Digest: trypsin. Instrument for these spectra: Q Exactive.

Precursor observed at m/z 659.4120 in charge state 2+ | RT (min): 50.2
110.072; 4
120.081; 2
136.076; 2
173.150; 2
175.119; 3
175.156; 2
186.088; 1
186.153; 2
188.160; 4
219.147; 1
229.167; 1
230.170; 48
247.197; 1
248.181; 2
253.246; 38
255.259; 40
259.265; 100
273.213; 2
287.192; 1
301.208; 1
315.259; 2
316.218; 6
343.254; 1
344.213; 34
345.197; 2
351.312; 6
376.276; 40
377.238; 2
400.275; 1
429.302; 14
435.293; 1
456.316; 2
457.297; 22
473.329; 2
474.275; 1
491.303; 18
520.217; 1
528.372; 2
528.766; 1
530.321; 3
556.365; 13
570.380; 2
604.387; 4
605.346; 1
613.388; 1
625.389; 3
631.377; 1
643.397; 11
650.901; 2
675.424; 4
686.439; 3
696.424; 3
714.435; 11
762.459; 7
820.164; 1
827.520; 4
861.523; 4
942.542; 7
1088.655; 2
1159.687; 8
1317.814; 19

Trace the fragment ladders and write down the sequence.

At charge 2+, a precursor m/z of 659.4120 gives a neutral mass of 1316.809 Da.

Take water plus a proton (19.018) as the start and read the y series from the C-terminus:
y1 376.276: +357.258 = K(+229.16)
y2 491.303: +115.027 = D
y3 604.387: +113.084 = L/I
y4 675.424: +71.037 = A
y5 762.459: +87.035 = S
y6 861.523: +99.064 = V
Last y -> MH+ (whole peptide): 456.29 = possibly A + R, or L/I + N, or Q + V, after taking off the terminal +229.16

The b series goes from the N-terminus, and its starting value is a proton (1.007):
b1 344.213: +343.206 = N with the terminal +229.16
b2 457.297: +113.084 = L/I
b3 556.365: +99.068 = V
b4 643.397: +87.032 = S
b5 714.435: +71.038 = A
b6 827.520: +113.085 = L/I
b7 942.542: +115.022 = D
(MH+ - H2O) less the final b ion: 357.26 = K(+229.16)

Peptide: (+229.16)-NIVSALDK(+229.16) | calculated mass: 1316.807 Da. These steps cannot tell L from I.

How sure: 99%
Ion assignments:
- 230.170: tag ion
- 376.276: y1
- 344.213: b1
- 457.297: b2
- 1317.814: prec
- 491.303: y2
- 429.302: a2
- 556.365: b3
- 643.397: b4
- 714.435: b5
- 942.542: b7
- 762.459: y5
- 316.218: a1
- 604.387: y3
- 827.520: b6
- 861.523: y6
- 675.424: y4
- 696.424: b5-H2O
- 625.389: b4-H2O
- 686.439: a5
- 528.372: a3
- 650.901: prec-NH3 2+
- 474.275: y2-NH3